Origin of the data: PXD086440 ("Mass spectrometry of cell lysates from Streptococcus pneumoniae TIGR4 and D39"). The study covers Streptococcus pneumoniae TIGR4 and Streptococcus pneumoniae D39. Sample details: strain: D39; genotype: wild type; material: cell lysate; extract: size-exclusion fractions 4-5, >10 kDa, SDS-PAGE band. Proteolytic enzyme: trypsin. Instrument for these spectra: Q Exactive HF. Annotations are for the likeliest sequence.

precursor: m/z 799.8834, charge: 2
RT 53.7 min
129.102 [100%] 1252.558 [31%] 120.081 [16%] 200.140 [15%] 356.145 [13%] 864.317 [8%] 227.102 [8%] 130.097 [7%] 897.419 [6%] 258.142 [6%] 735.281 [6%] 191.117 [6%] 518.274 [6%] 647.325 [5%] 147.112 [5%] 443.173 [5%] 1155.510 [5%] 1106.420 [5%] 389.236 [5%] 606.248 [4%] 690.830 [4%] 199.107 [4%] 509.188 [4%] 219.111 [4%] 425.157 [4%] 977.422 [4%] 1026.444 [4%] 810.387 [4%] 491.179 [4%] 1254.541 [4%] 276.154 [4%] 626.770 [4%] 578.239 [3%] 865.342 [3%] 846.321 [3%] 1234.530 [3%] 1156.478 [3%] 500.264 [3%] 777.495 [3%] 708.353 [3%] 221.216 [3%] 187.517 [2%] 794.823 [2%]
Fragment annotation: 147.11 = y1 +K | 276.15 = y2 +E | 389.24 = y3 +L | 518.27 = y4 +E | 647.33 = y5 +E | 810.39 = y6 +Y | 897.42 = y7 +S | 1026.44 = y8 +E | 1155.51 = y9 +E | 1252.56 = y10 +P | 626.77 = y10^2 | 690.83 = y11^2 +K | 219.11 = b2 +FA | 129.10 = y1-18 | 258.14 = y2-18 | 500.26 = y4-18 | 1234.53 = y10-18 | 191.12 = a2 | 356.15 = internal PEE | 443.17 = internal PEES | 509.19 = internal EESY | 735.28 = internal PEESYE | 120.08 = Imm-F
Suggested sequence: FAKPEESYEELEK
How sure: 0.99
Lower-ranked matches: none
Modified residues: none
Chemical formula: C72H107N15O26
Calculated mass: 1597.7512 Da
Mass error: +0.7 ppm
Share of listed intensity explained: 73%
Protein match: Serine--tRNA ligase (serS, Q04M63)
Residues: 288-300
Taxon: Streptococcus pneumoniae
Order not shown by the fragments: F1-A2